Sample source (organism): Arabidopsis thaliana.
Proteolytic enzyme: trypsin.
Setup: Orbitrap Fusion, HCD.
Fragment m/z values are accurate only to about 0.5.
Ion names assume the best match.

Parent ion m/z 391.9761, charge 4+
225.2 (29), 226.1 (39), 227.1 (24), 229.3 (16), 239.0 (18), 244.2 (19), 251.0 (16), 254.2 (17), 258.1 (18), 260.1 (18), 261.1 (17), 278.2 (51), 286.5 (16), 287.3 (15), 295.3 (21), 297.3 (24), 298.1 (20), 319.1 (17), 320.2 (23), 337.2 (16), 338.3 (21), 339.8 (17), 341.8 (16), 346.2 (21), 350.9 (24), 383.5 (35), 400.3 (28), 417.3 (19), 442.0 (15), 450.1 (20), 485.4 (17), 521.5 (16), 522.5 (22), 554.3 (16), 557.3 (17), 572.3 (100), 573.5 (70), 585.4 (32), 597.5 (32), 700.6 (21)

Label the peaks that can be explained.
y3 +AQK 346.2, y5 +PE 572.3, y6 +K 700.6, y6^2 350.9, y7^2 +V 400.3, y8^2 +V 450.1, y9^2 +A 485.4, b7^2 383.5, y5-H2O 554.3, b2-H2O 225.2, b2-NH3 226.1

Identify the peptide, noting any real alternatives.
NQKPQAVVKPEAQK
Assignment confidence: near certain, 99%